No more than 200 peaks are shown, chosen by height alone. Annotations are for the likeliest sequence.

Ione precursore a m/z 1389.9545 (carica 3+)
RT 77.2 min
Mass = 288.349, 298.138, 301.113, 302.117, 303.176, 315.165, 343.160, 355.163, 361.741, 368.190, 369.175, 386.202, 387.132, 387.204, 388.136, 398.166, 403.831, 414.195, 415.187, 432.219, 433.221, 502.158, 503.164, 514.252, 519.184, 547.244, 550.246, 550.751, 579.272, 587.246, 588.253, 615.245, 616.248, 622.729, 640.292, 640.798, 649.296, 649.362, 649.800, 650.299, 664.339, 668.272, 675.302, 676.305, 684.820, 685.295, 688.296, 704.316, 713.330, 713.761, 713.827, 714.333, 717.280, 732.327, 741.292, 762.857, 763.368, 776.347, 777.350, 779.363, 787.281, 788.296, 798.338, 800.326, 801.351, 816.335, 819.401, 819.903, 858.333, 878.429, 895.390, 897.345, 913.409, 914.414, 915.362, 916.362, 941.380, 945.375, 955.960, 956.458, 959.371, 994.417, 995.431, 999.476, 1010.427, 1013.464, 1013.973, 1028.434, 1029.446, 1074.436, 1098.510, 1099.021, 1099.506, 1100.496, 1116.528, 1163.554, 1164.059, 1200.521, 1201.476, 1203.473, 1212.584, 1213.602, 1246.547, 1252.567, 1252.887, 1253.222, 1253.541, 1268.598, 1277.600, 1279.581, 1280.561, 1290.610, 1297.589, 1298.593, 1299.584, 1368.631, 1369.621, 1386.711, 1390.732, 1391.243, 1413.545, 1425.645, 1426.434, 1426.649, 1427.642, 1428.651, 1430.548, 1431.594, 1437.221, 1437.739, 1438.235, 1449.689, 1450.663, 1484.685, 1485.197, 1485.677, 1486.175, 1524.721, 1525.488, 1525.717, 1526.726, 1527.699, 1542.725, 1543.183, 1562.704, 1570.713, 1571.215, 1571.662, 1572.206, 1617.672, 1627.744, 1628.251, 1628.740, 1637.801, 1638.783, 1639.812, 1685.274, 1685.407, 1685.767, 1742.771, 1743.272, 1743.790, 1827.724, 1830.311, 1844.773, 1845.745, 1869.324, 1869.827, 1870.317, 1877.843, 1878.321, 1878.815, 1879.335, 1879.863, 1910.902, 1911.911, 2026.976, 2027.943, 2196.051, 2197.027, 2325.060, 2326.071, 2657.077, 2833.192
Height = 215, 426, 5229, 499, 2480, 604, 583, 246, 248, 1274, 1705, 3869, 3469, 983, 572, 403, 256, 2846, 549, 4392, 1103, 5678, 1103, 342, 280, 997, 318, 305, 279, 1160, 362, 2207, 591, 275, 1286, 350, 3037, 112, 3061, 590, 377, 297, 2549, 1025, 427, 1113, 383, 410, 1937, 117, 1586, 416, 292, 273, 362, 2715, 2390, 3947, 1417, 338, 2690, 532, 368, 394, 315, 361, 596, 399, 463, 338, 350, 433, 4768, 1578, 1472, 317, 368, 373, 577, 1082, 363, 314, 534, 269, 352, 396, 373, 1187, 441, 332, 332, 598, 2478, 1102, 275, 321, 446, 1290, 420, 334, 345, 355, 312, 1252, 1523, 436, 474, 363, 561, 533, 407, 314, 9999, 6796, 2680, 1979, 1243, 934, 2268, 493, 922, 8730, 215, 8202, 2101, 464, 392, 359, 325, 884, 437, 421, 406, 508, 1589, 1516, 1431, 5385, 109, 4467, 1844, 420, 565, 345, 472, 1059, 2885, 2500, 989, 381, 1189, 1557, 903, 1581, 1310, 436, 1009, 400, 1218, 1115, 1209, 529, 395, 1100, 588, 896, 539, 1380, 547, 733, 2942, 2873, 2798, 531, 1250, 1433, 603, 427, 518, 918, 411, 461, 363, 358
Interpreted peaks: none made
Likeliest peptide: unknown

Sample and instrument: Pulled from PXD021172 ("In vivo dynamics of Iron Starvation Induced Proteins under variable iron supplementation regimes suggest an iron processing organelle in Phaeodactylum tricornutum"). Material from Phaeodactylum tricornutum was analysed. Sample details: material: cells. For digestion, trypsin was used. The experiment used Q Exactive Plus as its mass spectrometer.